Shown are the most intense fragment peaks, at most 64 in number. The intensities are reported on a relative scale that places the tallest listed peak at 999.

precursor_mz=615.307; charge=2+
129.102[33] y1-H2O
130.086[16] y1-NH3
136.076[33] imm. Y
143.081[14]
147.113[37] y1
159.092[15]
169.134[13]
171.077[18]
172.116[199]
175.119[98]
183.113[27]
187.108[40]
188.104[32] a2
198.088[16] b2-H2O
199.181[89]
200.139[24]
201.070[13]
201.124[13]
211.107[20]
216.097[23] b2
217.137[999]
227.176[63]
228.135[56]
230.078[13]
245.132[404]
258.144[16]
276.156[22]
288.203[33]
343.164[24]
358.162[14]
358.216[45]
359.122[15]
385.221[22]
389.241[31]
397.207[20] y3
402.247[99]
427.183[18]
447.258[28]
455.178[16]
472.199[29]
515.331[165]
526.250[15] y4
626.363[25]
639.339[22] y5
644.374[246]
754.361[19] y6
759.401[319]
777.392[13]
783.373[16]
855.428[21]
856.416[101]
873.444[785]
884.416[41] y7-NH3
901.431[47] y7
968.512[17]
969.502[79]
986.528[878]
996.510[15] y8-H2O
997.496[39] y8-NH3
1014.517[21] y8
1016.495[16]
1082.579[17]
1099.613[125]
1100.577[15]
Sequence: NTLFDLEYSK
Estimated confidence: 0.90
Modifications: none; Molecular formula: C56H84N12O19; Calculated monoisotopic mass: 1228.5976 Da; Share of listed intensity explained: 7%; Bond coverage: 7 of 9; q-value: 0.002; Stretches of unproven order: N1-T2, Y8-S9
Apparently also in the isolation window: MLLNDEINLR, charge 2, m/z 615.83; its peaks: 175.119: y1, 245.132: b2, 288.203: y2, 358.216: b3, 402.247: y3, 515.331: y4, 644.374: y5, 759.401: y6, 873.444: y7, 986.528: y8, 1099.613: y9

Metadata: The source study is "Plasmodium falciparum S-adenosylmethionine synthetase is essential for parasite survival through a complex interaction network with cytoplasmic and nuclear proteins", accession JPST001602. The sample: organism: Plasmodium falciparum; strain: NF54; extract: streptavidin pull-down of biotinylated proteins; method: nanoLC-MS/MS Orbitrap Exploris 480 DDA positive mode. Protein digestion was performed with trypsin. Method used for fragmentation: HCD.